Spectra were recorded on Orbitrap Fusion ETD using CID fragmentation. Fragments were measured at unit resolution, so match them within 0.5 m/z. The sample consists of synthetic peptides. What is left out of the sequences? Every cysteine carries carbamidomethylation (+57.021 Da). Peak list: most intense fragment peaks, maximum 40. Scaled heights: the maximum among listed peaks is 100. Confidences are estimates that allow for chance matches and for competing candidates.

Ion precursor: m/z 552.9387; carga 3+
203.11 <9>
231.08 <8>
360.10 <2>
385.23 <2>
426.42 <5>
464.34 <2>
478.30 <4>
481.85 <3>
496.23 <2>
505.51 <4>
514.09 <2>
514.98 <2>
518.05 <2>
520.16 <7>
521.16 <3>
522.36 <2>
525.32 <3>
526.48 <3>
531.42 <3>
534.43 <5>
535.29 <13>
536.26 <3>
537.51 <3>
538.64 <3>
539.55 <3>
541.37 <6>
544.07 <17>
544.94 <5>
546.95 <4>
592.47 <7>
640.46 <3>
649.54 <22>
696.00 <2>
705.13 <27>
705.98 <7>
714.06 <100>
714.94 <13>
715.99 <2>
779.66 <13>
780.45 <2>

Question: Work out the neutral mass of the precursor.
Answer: Result 1655.794 Da; calc: (m/z − 1.00728) × 3.

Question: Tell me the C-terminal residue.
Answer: Histidine, symbol H.

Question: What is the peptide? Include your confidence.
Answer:
- VMENSSGTPDILTRH (99%)

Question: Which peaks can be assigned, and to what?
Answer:
m/z 426.42: y7 2+
m/z 505.51: y9 2+
m/z 592.47: y11 2+
m/z 649.54: y12 2+
m/z 714.06: y13 2+
m/z 779.66: y14 2+
m/z 231.08: b2
m/z 360.10: b3
m/z 544.07: b5-NH3
m/z 203.11: a2
m/z 705.13: b7 or y13-H2O 2+
m/z 544.94: b5-NH3 M+1

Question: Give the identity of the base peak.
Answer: m/z: 714.06 | Ion: y13 2+ | Description: the last 13 residues (ENSSGTPDILTRH), charge 2+